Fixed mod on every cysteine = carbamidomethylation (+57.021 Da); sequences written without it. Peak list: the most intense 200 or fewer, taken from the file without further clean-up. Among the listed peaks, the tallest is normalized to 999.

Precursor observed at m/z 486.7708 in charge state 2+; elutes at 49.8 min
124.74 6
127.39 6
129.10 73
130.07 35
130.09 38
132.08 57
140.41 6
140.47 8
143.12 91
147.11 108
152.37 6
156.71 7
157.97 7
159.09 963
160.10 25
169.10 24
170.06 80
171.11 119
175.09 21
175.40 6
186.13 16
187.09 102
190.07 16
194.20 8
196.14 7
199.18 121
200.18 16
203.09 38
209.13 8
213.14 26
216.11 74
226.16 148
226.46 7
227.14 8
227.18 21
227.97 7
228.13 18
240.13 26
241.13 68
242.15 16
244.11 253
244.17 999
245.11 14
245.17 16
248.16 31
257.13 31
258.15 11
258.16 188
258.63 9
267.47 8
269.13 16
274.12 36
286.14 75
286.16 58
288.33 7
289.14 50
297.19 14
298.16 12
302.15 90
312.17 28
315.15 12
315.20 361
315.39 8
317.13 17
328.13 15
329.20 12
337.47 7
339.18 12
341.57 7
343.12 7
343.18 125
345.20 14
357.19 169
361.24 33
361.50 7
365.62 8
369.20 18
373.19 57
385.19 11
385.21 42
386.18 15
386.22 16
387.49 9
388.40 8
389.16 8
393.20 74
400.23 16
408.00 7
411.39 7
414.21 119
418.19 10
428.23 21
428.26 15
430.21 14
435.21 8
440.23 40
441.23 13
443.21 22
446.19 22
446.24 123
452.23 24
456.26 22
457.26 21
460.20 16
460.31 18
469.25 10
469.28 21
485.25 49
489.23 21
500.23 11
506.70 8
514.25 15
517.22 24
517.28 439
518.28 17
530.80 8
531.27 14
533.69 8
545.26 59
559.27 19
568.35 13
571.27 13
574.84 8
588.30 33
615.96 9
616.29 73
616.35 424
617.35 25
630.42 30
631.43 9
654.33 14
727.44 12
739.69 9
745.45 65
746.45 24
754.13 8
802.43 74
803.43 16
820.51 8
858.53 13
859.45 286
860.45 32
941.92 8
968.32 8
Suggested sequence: LGWVAMAPK
Confidence: 99%
Lower-ranked matches: -
Modified residues: none
Mass error: +0.8 ppm
Share of listed intensity explained: 73%
Cleavages seen: 8 of 8
Protein: Adenylyl cyclase-associated protein 1 (CAP1, Q01518)
Protein positions: 141-149
Protein's organism: Homo sapiens
Measured neutral mass: 971.527 Da
Order taken from the database: none
Annotated peaks: 129.10 y1-H2O+; 130.09 y1-NH3+; 143.12 a2+; 147.11 y1+; 159.09 immonium W; 160.10 immonium W 13C; 169.10 int. AP; 171.11 b2+; 175.09 int. AM-CO; 203.09 int. AM; 216.11 int. GW-CO; 226.16 y2-H2O+; 227.14 y2-NH3+; 244.11 int. GW; 244.17 y2+; 245.11 int. GW 13C; 245.17 y2+ 13C; 258.16 int. WV-CO; 274.12 int. AMA; 286.16 int. WV; 297.19 y3-H2O+; 302.15 int. VAM; 315.20 y3+; 329.20 a3+; 339.18 b3-H2O+; 343.18 int. GWV; 357.19 b3+; 373.19 int. VAMA; 393.20 y7-NH3++; 414.21 int. GWVA; 428.23 y4-H2O+; 428.26 a4+; 446.24 y4+; 456.26 b4+; 517.28 y5+; 518.28 y5+ 13C; 616.35 y6+; 617.35 y6+ 13C; 802.43 y7+; 803.43 y7+ 13C; 859.45 y8+; 860.45 y8+ 13C

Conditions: Material from Homo sapiens was analysed. Experimental condition: clinical group: histologically normal; time: adult; material: CD4+ T cells; extract: basic reversed-phase peptide fractionation; method: basic reversed-phase fractionation, LTQ Orbitrap Elite; fraction: 02. Spectra were acquired by HCD fragmentation.